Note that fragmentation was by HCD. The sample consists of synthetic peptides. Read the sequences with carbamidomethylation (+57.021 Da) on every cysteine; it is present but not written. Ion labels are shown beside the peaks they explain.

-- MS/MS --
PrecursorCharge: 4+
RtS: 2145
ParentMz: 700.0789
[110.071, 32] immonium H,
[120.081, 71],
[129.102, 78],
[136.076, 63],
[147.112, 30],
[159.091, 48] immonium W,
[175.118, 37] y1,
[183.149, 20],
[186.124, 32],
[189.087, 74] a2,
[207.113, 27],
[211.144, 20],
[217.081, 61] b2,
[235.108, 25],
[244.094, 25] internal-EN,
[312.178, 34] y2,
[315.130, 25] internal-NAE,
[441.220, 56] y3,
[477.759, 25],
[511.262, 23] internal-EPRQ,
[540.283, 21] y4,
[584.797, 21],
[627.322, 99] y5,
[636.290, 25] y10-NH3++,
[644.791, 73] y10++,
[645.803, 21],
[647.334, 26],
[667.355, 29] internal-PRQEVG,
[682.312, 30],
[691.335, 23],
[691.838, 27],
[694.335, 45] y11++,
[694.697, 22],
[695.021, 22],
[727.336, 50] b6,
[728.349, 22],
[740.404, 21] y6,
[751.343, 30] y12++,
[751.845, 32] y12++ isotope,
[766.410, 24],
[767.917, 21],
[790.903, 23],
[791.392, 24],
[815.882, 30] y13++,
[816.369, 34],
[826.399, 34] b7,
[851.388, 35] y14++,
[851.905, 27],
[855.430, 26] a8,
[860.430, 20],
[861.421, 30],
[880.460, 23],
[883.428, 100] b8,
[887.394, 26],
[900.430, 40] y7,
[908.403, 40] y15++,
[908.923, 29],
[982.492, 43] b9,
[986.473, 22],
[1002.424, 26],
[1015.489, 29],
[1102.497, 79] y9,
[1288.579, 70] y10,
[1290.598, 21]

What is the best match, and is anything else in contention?
  SEPRQEVGVNAENVWSDCISVEHR (99%)

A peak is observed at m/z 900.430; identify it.
mz=900.430; ion=y7; description=the last 7 residues (CISVEHR), charge 1+

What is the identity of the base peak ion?
m/z 883.428 is due to b8, that is, the first 8 residues (SEPRQEVG), charge 1+.